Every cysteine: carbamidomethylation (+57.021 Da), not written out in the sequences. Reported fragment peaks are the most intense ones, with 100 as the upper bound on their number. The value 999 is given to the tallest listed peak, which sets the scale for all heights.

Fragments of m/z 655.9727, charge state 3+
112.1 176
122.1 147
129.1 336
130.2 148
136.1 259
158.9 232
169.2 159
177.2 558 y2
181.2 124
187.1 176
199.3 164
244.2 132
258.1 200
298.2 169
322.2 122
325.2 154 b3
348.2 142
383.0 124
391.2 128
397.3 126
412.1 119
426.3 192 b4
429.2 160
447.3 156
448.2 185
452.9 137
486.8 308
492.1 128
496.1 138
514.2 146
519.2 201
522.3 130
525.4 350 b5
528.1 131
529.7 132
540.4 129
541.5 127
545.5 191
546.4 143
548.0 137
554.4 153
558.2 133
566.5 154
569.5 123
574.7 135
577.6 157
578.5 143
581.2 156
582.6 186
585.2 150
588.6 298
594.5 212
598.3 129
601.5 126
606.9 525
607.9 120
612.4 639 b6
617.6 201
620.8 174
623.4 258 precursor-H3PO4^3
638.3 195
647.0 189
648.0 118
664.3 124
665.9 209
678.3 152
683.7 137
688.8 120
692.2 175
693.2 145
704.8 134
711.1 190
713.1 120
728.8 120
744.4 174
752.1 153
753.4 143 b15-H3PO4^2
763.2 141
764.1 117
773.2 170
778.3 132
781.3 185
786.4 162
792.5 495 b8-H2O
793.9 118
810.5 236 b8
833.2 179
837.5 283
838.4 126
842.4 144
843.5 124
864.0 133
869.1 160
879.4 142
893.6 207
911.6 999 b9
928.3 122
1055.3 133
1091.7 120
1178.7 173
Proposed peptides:
* KPVTVSPTTPTS[+79.9663]PTEGEAS	65%
* KPVTVSPTTPT[+79.9663]SPTEGEAS	20%
* KPVTVSPTT[+79.9663]PTSPTEGEAS	10%
Protein match: Cytoplasmic dynein 1 light intermediate chain 1 (DYNC1LI1, Q9Y6G9) | Position in protein: 505-523 | Protein's organism: Homo sapiens

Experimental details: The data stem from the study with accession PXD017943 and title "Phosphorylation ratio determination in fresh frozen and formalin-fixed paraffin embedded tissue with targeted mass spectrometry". Sampled organism(s): Homo sapiens. For these measurements the instrument was Orbitrap Fusion Lumos. Fragment m/z values are accurate only to about 0.5.